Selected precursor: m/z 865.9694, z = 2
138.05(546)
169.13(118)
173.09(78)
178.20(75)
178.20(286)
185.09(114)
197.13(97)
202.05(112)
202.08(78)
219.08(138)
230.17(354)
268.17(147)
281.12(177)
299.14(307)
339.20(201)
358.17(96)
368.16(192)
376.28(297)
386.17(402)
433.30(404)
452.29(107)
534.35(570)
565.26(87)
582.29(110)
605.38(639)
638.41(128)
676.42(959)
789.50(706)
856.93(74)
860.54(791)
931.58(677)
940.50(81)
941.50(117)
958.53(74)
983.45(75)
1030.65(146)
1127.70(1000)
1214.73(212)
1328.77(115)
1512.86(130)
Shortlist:
1. AM[+15.9949]PSNSPVAALAATGK[+229.1629] | 99%
Modifications: oxidation on M2 and a TMT 6/10/11-plex tag on K16; Chemical formula: C71[13C]4H128N19[15N]O24S; Calculated mass: 1729.9236 Da; Explained intensity: 82%; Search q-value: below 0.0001; From protein: Vesicle-associated membrane protein-associated protein B (Vapb, Q9QY76); Residues: 201-216; Species: Mus musculus; Neutral mass: 1729.924 Da; Residues the ladder does not order: A1-M2, P3-S4
Peak annotations:
* 169.13 = int(PV-CO)
* 173.09 = int(AT)
* 185.09 = int(PS)
* 197.13 = int(PV)
* 202.08 = int(SN)
* 219.08 = b2
* 230.17 = whole tag
* 268.17 = int(PVA)
* 281.12 = int(PSN-H2O)
* 299.14 = int(PSN)
* 339.20 = int(PVAA)
* 376.28 = y1
* 386.17 = int(PSNS)
* 433.30 = y2
* 452.29 = int(PVAAL)
* 534.35 = y3
* 582.29 = int(PSNSPV)
* 605.38 = y4
* 676.42 = y5
* 789.50 = y6
* 860.54 = y7
* 931.58 = y8
* 1030.65 = y9
* 1127.70 = y10
* 1214.73 = y11
* 1328.77 = y12
* 1512.86 = y14

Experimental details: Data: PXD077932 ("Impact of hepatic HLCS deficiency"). The biological material was derived from Mus musculus. The sample: run type: fraction series; material: liver; genotype: Hlcs floxed; time: 24 h fasted; tmt mix: eGFP-injected control and iCre-injected Hlcs liver knockout; fraction: 13. Cleavage enzyme: trypsin. Instrument used: Orbitrap Fusion Lumos. Fragmentation used: HCD.